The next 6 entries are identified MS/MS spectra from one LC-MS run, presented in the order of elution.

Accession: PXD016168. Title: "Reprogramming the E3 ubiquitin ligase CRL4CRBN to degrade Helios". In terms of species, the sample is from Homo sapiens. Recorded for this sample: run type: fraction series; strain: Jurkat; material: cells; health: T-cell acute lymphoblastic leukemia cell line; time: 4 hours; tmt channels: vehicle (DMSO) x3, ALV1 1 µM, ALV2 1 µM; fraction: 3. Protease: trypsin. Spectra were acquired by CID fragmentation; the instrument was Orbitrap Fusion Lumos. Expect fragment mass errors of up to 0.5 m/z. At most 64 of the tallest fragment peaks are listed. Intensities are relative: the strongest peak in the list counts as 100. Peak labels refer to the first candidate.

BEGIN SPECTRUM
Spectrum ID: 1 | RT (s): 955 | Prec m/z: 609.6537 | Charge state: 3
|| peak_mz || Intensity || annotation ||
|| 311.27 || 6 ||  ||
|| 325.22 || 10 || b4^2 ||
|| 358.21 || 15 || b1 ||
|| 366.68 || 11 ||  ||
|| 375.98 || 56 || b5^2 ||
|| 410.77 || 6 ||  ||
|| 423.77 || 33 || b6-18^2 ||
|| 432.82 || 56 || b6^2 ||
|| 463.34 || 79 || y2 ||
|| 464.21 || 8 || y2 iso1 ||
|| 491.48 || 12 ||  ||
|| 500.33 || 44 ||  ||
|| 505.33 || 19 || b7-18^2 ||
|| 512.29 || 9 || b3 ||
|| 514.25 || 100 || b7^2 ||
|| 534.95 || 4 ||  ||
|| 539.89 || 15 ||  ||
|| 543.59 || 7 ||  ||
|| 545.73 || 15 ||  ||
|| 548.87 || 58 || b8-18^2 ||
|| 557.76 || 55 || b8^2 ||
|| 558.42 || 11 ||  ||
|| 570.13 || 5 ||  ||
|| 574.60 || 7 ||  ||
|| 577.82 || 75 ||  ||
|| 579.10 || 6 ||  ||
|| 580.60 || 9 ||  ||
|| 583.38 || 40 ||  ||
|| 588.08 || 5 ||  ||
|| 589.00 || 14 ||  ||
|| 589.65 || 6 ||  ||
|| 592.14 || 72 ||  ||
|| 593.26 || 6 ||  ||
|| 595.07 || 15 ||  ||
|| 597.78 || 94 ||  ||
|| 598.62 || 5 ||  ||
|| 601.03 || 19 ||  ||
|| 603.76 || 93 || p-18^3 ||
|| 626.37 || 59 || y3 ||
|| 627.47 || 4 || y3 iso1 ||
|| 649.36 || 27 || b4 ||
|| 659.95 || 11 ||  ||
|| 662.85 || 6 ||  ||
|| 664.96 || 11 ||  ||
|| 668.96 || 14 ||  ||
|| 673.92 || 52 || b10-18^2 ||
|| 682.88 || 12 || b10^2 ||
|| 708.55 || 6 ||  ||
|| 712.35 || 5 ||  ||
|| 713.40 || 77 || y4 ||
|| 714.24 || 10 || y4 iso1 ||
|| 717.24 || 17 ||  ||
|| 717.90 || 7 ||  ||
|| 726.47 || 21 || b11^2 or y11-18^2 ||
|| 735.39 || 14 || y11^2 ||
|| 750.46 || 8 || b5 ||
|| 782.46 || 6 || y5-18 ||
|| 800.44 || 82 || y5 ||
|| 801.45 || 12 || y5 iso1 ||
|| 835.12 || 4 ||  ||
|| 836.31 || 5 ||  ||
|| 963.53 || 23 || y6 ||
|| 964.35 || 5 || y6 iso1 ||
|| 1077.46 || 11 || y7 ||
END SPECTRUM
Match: (tmt)-QPGHTNYSSYSK(tmt)
Reliability: 99%
PTMs: a TMT 6/10/11-plex tag on the N-terminus and a TMT 6/10/11-plex tag on K12 | Calculated monoisotopic mass: 1825.9365 Da | Error: +1.5 ppm | Intensity explained: 63% | Neutral mass: 1825.939 Da

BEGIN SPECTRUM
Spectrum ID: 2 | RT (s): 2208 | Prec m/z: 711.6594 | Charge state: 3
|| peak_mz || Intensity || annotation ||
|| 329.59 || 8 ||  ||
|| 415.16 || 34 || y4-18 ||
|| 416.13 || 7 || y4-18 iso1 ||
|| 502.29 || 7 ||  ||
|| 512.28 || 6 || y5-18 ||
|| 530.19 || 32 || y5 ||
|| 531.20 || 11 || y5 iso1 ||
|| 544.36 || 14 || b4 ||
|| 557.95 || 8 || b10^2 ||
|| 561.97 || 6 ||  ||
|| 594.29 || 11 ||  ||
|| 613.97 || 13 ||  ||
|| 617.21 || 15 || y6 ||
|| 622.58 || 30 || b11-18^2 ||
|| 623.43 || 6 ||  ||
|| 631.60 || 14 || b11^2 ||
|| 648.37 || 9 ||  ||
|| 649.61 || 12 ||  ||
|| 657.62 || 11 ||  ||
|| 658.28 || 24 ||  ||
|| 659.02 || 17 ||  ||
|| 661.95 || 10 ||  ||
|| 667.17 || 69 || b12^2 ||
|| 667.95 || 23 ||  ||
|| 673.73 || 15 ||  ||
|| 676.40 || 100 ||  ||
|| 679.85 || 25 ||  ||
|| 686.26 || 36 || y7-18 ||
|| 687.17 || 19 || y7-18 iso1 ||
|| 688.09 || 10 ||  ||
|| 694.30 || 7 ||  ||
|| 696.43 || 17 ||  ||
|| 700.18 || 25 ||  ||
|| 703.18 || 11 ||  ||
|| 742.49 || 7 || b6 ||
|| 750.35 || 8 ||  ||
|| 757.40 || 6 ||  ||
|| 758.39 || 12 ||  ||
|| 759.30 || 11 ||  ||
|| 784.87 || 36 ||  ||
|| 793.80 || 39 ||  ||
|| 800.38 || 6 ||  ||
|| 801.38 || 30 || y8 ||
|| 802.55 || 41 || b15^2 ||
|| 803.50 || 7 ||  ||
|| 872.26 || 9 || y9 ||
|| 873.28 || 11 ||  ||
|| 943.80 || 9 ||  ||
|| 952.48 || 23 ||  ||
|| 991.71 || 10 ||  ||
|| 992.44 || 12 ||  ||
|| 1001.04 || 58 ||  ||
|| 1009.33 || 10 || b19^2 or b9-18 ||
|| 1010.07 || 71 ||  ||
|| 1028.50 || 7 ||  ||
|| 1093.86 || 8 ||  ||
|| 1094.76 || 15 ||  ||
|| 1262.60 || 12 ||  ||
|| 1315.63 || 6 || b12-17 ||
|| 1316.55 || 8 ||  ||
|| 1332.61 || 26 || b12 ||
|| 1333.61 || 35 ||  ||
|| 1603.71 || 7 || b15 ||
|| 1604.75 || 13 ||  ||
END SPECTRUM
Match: (tmt)-LGGSPTNGNSM(ox)APSSPDSDP
Reliability: 90%
PTMs: a TMT 6/10/11-plex tag on the N-terminus and oxidation on M11 | Calculated monoisotopic mass: 2131.9531 Da | Error: +1.5 ppm | Intensity explained: 35% | Neutral mass: 2131.956 Da

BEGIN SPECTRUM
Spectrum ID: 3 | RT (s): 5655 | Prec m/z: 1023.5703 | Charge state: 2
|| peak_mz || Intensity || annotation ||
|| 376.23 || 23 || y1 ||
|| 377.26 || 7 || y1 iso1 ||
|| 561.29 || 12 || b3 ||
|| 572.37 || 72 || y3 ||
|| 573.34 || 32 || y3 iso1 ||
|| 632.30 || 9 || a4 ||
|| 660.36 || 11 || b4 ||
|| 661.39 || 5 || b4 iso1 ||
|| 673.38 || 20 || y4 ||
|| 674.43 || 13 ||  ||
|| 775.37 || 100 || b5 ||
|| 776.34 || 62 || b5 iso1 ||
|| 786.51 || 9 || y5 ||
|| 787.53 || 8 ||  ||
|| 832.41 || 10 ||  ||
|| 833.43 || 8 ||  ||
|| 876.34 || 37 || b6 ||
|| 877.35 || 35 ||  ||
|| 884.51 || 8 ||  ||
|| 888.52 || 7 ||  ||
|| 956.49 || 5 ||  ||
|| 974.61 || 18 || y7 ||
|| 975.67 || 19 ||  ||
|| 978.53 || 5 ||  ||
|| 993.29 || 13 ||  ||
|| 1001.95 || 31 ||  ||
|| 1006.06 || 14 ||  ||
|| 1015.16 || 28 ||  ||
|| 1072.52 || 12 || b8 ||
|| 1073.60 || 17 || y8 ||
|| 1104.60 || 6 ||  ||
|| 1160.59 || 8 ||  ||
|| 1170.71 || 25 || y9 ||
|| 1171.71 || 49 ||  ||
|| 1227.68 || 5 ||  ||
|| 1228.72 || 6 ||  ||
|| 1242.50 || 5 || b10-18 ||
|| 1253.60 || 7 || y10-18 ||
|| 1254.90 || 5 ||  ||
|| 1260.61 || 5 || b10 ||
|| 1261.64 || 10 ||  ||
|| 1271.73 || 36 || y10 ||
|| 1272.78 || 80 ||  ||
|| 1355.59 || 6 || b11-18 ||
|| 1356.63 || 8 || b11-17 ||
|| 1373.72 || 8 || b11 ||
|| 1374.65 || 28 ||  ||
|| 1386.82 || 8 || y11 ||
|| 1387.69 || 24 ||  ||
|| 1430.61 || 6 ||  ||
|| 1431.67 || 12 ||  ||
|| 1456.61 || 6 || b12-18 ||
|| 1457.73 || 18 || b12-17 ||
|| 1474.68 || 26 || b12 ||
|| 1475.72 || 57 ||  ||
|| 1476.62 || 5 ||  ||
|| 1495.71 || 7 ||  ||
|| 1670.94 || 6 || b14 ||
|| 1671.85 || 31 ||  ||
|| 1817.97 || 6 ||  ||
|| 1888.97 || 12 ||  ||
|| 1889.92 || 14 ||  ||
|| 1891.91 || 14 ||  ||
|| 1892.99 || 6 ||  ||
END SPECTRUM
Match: (tmt)-GC(cam)NVDTPVSTLTPVK(tmt)
Reliability: 99%
PTMs: a TMT 6/10/11-plex tag on the N-terminus, carbamidomethylation on C2 and a TMT 6/10/11-plex tag on K15 | Calculated monoisotopic mass: 2045.1233 Da | Error: +1.4 ppm | Intensity explained: 51% | Neutral mass: 2045.126 Da

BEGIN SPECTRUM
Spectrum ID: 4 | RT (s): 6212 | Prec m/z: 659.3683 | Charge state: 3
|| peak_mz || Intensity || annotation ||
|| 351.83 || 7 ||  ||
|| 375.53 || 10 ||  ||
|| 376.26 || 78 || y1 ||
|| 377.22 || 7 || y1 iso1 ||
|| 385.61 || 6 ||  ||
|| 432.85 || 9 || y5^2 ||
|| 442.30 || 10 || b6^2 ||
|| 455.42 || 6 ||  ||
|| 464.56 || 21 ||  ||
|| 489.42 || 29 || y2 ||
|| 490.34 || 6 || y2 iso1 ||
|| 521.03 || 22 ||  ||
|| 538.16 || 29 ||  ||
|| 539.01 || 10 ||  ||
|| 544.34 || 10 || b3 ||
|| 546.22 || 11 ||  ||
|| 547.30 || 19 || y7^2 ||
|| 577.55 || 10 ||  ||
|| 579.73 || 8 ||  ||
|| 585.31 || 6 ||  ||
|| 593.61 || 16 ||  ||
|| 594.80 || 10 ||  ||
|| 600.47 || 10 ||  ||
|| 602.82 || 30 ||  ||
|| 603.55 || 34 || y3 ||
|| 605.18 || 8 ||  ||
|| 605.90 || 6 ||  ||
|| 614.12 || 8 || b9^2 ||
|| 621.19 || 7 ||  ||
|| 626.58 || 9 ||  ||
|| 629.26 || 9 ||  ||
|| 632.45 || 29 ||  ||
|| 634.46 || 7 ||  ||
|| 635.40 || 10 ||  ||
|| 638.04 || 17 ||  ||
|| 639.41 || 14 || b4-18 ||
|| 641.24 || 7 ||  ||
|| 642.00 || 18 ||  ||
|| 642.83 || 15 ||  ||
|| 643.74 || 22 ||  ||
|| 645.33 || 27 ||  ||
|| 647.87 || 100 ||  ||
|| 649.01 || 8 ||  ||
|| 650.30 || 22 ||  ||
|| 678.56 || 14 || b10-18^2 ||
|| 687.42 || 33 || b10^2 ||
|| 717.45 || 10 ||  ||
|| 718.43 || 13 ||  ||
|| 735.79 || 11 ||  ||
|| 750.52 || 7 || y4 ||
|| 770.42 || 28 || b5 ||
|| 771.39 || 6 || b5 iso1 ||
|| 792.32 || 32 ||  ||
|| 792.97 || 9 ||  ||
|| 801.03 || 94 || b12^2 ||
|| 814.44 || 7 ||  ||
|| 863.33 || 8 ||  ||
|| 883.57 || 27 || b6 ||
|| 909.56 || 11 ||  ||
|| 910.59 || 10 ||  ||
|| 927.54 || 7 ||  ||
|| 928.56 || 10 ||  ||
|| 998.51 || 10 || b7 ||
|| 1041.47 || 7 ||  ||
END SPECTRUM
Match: (tmt)-AENLLLDNNM(ox)NIK(tmt)
Reliability: 99%
PTMs: a TMT 6/10/11-plex tag on the N-terminus, oxidation on M10 and a TMT 6/10/11-plex tag on K13 | Calculated monoisotopic mass: 1975.0814 Da | Error: +0.8 ppm | Intensity explained: 40% | Neutral mass: 1975.083 Da

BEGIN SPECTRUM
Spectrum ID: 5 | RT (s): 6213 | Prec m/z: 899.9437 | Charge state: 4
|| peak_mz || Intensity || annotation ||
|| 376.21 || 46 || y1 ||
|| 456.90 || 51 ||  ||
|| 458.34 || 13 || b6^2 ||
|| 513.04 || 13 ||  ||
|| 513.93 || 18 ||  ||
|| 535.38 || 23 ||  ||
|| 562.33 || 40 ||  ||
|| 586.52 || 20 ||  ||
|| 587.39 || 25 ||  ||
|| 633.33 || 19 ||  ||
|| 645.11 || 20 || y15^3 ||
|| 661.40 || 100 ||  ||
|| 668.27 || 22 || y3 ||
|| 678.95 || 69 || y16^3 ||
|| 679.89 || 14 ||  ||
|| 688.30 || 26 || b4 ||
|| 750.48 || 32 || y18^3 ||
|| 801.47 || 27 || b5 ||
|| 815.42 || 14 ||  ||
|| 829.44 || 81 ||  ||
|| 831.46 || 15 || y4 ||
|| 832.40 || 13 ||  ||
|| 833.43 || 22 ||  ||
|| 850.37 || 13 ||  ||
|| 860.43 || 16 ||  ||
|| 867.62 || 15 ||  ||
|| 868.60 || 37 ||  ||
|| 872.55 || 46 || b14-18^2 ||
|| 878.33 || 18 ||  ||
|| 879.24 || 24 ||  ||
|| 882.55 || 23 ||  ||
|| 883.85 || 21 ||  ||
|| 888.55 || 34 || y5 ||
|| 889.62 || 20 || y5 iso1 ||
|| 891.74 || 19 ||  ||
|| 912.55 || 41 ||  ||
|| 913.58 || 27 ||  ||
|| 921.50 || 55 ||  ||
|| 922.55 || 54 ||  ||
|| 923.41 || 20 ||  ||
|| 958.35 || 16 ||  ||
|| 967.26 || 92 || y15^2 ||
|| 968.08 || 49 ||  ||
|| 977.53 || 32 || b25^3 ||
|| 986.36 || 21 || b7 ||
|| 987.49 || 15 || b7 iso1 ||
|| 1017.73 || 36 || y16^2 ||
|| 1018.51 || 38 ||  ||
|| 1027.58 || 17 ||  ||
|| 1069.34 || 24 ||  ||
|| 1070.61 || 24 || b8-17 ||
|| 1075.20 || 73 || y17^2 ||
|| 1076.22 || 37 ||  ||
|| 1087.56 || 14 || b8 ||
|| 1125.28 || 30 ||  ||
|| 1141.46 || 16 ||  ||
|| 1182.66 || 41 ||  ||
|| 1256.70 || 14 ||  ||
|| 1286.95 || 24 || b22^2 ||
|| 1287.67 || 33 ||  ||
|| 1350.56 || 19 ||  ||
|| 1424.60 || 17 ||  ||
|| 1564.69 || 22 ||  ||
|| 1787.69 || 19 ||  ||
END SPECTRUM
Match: (tmt)-DDIDLNATFDVDTPPARPSSSQHGYYEK(tmt)
Reliability: 90%
PTMs: a TMT 6/10/11-plex tag on the N-terminus and a TMT 6/10/11-plex tag on K28 | Calculated monoisotopic mass: 3595.7473 Da | Error: -0.4 ppm | Intensity explained: 36% | Neutral mass: 3595.746 Da

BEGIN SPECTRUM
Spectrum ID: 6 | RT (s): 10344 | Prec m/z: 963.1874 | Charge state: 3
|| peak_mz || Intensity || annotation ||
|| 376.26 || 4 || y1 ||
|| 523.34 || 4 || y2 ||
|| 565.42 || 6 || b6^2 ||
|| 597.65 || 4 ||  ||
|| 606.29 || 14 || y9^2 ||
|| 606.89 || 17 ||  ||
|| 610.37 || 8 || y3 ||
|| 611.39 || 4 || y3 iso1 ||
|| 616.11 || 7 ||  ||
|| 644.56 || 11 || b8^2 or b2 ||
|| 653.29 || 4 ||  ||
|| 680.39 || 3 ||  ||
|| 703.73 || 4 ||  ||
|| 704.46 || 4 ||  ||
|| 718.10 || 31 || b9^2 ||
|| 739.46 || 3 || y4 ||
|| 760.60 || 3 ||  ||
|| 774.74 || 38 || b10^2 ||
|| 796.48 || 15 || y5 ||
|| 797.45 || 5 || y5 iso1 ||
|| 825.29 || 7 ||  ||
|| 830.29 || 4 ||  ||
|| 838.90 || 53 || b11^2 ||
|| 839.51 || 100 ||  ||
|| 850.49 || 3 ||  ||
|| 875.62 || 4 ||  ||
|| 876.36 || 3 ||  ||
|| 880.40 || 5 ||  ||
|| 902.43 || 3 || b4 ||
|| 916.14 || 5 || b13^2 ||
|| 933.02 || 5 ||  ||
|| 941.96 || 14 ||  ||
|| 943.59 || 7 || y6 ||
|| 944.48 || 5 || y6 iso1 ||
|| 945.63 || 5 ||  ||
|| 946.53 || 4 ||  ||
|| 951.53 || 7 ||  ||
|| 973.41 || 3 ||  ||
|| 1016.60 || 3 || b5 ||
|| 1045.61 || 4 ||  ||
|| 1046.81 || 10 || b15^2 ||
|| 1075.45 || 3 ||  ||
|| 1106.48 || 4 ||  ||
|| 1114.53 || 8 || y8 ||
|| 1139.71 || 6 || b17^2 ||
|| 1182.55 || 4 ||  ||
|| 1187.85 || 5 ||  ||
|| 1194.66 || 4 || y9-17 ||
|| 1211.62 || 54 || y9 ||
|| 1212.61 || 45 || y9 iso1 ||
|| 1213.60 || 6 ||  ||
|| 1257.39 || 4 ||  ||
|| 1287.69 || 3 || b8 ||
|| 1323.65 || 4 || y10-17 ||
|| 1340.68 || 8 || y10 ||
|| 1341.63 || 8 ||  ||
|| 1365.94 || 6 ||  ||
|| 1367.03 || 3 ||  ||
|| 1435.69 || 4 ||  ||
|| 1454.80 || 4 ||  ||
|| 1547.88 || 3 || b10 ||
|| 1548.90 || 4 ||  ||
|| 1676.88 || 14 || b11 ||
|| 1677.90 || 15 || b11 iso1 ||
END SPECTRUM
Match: (tmt)-GK(tmt)EENLTGFLEPGNFGESFK(tmt)
Reliability: 99%
PTMs: a TMT 6/10/11-plex tag on the N-terminus, a TMT 6/10/11-plex tag on K2 and a TMT 6/10/11-plex tag on K20 | Calculated monoisotopic mass: 2886.5372 Da | Error: +1.1 ppm | Intensity explained: 59% | Neutral mass: 2886.540 Da